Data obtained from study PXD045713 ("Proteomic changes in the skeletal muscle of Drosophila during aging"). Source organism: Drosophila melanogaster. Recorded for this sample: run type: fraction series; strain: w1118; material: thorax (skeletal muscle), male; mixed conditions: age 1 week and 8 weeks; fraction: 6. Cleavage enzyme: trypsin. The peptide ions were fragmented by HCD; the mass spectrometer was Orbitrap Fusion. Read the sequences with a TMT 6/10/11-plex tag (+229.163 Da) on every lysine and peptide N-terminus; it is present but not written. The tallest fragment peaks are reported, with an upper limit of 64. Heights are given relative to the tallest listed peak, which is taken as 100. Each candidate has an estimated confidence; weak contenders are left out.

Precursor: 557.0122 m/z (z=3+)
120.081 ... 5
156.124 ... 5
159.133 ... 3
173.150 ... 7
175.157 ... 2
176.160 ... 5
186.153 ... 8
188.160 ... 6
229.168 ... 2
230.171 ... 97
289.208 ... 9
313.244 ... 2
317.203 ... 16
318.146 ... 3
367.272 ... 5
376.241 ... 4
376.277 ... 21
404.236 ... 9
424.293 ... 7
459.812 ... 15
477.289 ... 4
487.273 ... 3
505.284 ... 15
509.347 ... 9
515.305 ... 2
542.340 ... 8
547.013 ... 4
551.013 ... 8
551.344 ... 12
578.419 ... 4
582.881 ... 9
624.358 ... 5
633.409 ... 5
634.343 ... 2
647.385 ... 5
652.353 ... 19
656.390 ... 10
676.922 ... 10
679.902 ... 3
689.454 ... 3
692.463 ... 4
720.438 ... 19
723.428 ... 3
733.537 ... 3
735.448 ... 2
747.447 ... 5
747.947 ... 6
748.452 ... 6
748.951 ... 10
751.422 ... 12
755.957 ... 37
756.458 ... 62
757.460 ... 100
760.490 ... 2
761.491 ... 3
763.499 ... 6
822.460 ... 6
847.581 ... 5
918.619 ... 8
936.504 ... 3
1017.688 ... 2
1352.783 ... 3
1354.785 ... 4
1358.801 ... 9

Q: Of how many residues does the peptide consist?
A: The peptide is 9 residues long.

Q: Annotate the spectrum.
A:
  376.277 y_1+
  733.537 y_2+
  367.272 y_2++
  847.581 y_3+
  424.293 y_3++
  918.619 y_4+
  459.812 y_4++
  1017.688 y_5+
  509.347 y_5++
  582.881 y_6++
  633.409 y_7++
  676.922 y_8++
  317.203 b_1+
  404.236 b_2+
  505.284 b_3+
  652.353 b_4+
  751.422 b_5+
  822.460 b_6+
  936.504 b_7+
  647.385 b_8++
  487.273 b_3-H2O+
  634.343 b_4-H2O+
  289.208 a_1+
  376.241 a_2+
  477.289 a_3+
  624.358 a_4+
  723.428 a_5+
  551.013 p-H2O+++
  551.344 p-NH3+++
  120.081 imm(F)
  230.171 intact tag

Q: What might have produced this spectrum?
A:
  SSTFVANKK 99%

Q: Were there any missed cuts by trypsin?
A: Number missed: 1, directly after K8.

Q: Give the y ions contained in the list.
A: y1, y2, y3, y4, y5, y6, y7 and y8.